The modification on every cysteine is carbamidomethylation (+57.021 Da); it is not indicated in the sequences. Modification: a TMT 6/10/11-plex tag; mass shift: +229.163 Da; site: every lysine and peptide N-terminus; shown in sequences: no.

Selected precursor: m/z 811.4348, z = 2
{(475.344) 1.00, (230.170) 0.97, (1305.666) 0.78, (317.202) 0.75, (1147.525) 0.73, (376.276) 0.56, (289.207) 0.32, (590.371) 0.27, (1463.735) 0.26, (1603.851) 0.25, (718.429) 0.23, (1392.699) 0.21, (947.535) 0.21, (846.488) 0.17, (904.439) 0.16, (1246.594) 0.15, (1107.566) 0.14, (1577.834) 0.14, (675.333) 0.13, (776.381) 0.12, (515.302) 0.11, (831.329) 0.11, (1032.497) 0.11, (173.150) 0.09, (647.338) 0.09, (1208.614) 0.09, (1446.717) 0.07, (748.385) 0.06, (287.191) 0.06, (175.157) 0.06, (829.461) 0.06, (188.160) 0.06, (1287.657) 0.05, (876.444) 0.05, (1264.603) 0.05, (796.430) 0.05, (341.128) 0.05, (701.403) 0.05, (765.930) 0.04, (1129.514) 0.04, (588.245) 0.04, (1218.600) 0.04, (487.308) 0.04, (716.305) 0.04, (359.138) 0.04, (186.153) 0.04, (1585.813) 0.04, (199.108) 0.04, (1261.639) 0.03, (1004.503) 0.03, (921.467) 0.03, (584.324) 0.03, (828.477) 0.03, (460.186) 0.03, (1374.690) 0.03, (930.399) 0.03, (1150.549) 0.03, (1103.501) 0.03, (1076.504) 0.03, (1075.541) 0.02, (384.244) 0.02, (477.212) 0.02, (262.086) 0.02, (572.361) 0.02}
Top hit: SPTCTQQDVK
Posterior probability: 0.99
Formula: C62[13C]8H118N16[15N]2O23S | Theoretical neutral mass: 1620.8547 Da | Precursor mass error: +0.2 ppm | Intensity explained: 81% | Neutral mass: 1620.855 Da | Order not fixed by the main ion series: none
Interpreted peaks:
* 199.108 = internal PT
* 230.170 = intact tag
* 262.086 = internal TC
* 289.207 = a1
* 317.202 = b1
* 341.128 = internal PTC-H2O
* 359.138 = internal PTC
* 376.276 = y1
* 460.186 = internal PTCT
* 475.344 = y2
* 487.308 = a3
* 515.302 = b3
* 572.361 = y3-H2O
* 588.245 = internal PTCTQ
* 590.371 = y3
* 647.338 = a4
* 675.333 = b4
* 701.403 = y4-NH3
* 716.305 = internal PTCTQQ
* 718.429 = y4
* 748.385 = a5
* 776.381 = b5
* 828.477 = y5-H2O
* 829.461 = y5-NH3
* 846.488 = y5
* 876.444 = a6
* 904.439 = b6
* 947.535 = y6
* 1004.503 = a7
* 1032.497 = b7
* 1107.566 = y7
* 1129.514 = b8-H2O
* 1147.525 = b8
* 1208.614 = y8
* 1218.600 = a9
* 1246.594 = b9
* 1287.657 = y9-H2O
* 1305.666 = y9

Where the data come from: The sample was obtained from Staphylococcus aureus. Conditions of this sample: tmt mix: ticagrelor doses and temperatures (2D thermal proteome profiling). Proteins were digested with trypsin. Note that the instrument was Q Exactive.